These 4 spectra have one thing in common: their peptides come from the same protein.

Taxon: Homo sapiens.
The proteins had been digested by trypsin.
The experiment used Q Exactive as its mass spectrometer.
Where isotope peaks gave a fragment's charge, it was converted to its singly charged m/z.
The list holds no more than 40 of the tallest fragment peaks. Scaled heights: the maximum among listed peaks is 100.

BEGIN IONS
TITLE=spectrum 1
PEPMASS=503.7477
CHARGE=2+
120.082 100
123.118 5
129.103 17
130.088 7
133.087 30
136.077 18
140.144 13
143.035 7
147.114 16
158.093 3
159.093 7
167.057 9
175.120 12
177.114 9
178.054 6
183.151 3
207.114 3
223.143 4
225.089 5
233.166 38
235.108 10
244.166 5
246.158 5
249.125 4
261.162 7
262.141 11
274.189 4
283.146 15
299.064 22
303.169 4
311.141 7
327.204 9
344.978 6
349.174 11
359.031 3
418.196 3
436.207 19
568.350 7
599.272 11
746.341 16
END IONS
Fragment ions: 147.114 y_1+ +K, 262.141 y_2+ +D, 349.174 y_3+ +S, 436.207 y_4+ +S, 599.272 y_5+ +Y, 746.341 y_6+ +F, 261.162 b_2+ +FI, 129.103 y_1-H2O+, 130.088 y_1-NH3+, 418.196 y_4-H2O+, 233.166 a_2+, 283.146 FY-CO internal, 311.141 FY internal, 120.082 imm(F), 136.077 imm(Y)
Call: FIFYSSDK - confident

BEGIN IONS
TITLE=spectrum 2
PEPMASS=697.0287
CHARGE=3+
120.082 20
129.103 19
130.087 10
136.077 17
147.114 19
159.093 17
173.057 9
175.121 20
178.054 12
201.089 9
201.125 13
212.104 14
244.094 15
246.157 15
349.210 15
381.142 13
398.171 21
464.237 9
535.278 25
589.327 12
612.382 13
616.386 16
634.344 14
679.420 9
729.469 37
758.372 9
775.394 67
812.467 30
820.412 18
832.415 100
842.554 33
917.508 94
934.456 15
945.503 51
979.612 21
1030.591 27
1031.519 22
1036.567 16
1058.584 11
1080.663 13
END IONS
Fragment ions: 147.114 y_1+ +K, 349.210 y_3+ +TT, 464.237 y_4+ +D, 535.278 y_5+ +A, 634.344 y_6+ +V, 820.412 y_8+ +GE, 934.456 y_9+ +N, 1031.519 y_10+ +P, 589.327 b_4+, 775.394 b_6+ +AD, 832.415 b_7+ +G, 945.503 b_8+ +I, 1058.584 b_9+ +L, 129.103 y_1-H2O+, 130.087 y_1-NH3+, 758.372 b_6-NH3+, 917.508 a_8+, 1030.591 a_9+, 173.057 DG internal, 212.104 PN internal, 244.094 ADG internal, 398.171 PNGE internal, 120.082 imm(F), 159.093 imm(W)
Call: RVWFADGILPNGEVADTTK - confident

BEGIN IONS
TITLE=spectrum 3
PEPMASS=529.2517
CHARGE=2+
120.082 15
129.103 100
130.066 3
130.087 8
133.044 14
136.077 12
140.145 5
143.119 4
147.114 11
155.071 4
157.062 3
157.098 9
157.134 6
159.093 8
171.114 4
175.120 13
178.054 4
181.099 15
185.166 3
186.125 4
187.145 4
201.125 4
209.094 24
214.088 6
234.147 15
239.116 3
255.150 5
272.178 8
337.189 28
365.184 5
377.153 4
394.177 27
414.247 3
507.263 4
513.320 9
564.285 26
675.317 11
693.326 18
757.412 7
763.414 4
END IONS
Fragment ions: 147.114 y_1+ +K, 234.147 y_2+ +S, 394.177 y_3+ +C(cam), 507.263 y_4+ +L, 564.285 y_5+ +G, 693.326 y_6+ +E, 209.094 b_2+ +(pyro)-QP, 365.184 b_4+ +GV, 129.103 y_1-H2O+, 130.087 y_1-NH3+, 377.153 y_3-NH3+, 675.317 y_6-H2O+, 181.099 a_2+, 337.189 a_4+, 133.044 imm(C(cam))
Call: (pyro)-QPGVEGLC(cam)SK - confident

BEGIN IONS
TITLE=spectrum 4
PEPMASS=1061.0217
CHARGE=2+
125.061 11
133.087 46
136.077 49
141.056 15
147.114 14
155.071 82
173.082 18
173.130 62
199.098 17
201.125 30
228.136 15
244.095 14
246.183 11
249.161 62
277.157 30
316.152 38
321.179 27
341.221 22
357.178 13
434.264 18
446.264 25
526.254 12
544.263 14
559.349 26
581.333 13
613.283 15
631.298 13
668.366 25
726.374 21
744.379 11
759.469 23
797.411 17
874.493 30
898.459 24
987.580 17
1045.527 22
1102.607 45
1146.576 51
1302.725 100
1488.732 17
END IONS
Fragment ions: 147.114 y_1+ +K, 321.179 y_3+ +SS, 434.264 y_4+ +L, 581.333 y_5+ +F, 668.366 y_6+ +S, 797.411 y_7+ +E, 898.459 y_8+ +T, 1045.527 y_9+ +F, 1146.576 y_10+ +T, 1488.732 y_13+ +DNI, 277.157 b_2+ +YI, 249.161 a_2+, 357.178 IEN internal, 136.077 imm(Y)
Call: YIENLDNITFTESFLSSK - confident

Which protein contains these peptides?
Zinc finger FYVE domain-containing protein 16 (ZFYVE16, Q7Z3T8).